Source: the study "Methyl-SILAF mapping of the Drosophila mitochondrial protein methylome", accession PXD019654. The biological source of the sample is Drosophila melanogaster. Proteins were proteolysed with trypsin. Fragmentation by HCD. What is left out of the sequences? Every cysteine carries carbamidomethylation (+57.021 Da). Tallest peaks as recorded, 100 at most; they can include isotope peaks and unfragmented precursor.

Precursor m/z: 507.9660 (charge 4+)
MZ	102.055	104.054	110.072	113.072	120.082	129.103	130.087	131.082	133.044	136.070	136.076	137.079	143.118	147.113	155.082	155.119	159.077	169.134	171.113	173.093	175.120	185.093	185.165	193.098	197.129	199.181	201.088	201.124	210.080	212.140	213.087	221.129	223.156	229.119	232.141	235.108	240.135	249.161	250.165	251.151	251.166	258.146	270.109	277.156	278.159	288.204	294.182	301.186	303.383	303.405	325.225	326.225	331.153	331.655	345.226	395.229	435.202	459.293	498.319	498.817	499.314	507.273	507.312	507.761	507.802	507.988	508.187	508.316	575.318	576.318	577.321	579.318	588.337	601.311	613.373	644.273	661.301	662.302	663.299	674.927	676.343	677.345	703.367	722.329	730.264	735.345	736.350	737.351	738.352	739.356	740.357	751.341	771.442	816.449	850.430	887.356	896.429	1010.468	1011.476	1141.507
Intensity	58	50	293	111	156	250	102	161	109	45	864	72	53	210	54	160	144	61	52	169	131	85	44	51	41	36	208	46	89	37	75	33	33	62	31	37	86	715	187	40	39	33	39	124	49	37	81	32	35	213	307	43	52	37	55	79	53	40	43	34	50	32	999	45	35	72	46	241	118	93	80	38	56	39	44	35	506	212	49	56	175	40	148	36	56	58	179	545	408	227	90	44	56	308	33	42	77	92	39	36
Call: GTPDGYCHMNGYGSHTFK, 99%
PTMs: only the fixed ones
Chemical formula: C87H121N25O28S2
Mass error: +4.7 ppm
Matched intensity: 28%
Taxon: Drosophila melanogaster
Order not fixed by the main ion series: G1-T2, D4-H8, G11-Y12, G13-H15
Assigned peaks: 104.054 [imm. M] | 110.072 [imm. H] | 120.082 [imm. F] | 129.103 [y1-H2O] | 130.087 [y1-NH3] | 131.082 [a2] | 133.044 [imm. C(cam)] | 136.076 [imm. Y] | 137.079 [imm. Y isotope] | 147.113 [y1] | 159.077 [b2] | 270.109 [internal PDG] | 277.156 [y2-NH3] | 278.159 [y2-NH3 isotope] | 294.182 [y2] | 395.229 [y3] | 601.311 [y5-H2O] | 676.343 [y6] | 677.345 [y6 isotope] | 730.264 [internal PDGYCH] | 887.356 [y15 2+] | 896.429 [y8] | 1010.468 [y9] | 1011.476 [y9 isotope] | 1141.507 [y10]